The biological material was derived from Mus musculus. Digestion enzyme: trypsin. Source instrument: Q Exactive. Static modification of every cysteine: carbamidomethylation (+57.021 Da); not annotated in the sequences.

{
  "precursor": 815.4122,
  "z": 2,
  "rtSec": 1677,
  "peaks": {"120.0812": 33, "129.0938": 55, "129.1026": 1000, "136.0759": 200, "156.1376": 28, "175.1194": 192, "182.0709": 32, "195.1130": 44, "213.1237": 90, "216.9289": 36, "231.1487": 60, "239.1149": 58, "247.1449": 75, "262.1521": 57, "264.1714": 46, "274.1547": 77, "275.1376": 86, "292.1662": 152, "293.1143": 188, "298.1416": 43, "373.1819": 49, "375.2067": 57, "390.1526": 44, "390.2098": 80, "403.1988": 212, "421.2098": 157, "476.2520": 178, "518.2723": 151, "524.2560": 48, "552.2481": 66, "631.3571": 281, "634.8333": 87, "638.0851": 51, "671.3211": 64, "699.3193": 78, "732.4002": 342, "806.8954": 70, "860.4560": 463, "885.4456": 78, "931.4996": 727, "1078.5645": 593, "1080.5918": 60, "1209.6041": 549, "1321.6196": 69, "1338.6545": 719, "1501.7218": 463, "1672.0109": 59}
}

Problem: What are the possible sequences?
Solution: KYEMFAQTLQQSR (prob. 99%)

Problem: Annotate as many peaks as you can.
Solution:
* 120.0812 = immonium F
* 136.0759 = immonium Y
* 175.1194 = y1
* 262.1521 = y2
* 264.1714 = a2
* 274.1547 = b2-18
* 275.1376 = b2-17
* 292.1662 = b2
* 293.1143 = internal YE
* 373.1819 = y3-17
* 390.2098 = y3
* 403.1988 = b3-18
* 421.2098 = b3
* 518.2723 = y4
* 524.2560 = a4
* 552.2481 = b4
* 631.3571 = y5
* 671.3211 = a5
* 699.3193 = b5
* 732.4002 = y6
* 806.8954 = prec-17^2
* 860.4560 = y7
* 931.4996 = y8
* 1078.5645 = y9
* 1209.6041 = y10
* 1321.6196 = y11-17
* 1338.6545 = y11
* 1501.7218 = y12